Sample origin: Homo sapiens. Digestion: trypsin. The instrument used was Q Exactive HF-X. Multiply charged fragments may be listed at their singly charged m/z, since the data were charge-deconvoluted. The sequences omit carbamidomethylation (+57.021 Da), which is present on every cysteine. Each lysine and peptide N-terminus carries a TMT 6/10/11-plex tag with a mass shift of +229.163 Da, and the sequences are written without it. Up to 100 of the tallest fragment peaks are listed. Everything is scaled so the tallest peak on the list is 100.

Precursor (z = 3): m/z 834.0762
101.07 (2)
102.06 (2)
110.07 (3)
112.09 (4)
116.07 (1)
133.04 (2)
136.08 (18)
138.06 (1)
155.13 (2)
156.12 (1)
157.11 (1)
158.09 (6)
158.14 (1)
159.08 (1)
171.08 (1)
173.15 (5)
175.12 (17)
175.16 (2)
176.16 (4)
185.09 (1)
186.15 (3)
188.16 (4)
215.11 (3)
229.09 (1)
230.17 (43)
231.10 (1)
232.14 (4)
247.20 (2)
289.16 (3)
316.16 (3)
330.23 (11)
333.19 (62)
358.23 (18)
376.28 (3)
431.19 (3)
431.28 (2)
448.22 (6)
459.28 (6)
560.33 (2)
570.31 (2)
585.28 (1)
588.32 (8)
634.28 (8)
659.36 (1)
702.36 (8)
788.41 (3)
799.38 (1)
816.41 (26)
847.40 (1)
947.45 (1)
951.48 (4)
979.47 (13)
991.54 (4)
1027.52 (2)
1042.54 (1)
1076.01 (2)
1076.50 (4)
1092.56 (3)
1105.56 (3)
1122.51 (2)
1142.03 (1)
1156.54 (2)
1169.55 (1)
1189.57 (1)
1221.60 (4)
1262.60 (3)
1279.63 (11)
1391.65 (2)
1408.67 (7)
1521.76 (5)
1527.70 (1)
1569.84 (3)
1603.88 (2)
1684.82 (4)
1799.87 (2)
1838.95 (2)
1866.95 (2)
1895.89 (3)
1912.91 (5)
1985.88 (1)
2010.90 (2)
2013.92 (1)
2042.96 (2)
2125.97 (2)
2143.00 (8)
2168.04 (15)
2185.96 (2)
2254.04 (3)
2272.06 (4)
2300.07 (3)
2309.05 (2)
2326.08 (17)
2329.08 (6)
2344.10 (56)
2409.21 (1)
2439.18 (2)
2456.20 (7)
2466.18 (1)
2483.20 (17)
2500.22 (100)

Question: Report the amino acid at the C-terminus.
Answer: Arginine, i.e. R.

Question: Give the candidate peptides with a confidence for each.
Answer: QTENNYLECQKGEDTGR 99%

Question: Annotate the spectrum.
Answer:
101.07  Imm-Q
102.06  Imm-E
112.09  Imm-R-17
133.04  Imm-C(cam)
136.08  Imm-Y
157.11  y1-18
158.09  y1-17
159.08  internal TG
175.12  y1
215.11  y2-17
229.09  internal NN
230.17  tag ion
231.10  internal TE
232.14  y2
316.16  y3-17
330.23  a1
333.19  y3
358.23  b1
431.19  y4-17
431.28  a2
448.22  y4
459.28  b2
560.33  a3
570.31  b3-18
588.32  b3
634.28  y6
659.36  internal KGED
702.36  b4
788.41  a5
799.38  b5-17
816.41  b5
951.48  a6
979.47  b6
991.54  y7
1076.01  b14-17^2
1092.56  b7
1221.60  b8
1262.60  y9-17
1279.63  y9
1391.65  y10-17
1408.67  y10
1521.76  y11
1684.82  y12
1838.95  a11
1866.95  b11
1895.89  y14-17
1912.91  y14
2125.97  y16-17
2143.00  y16
2168.04  b14
2500.22  precursor

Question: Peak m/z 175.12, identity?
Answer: m/z: 175.12 | Ion: y1 | Description: the last residue (R), charge 1+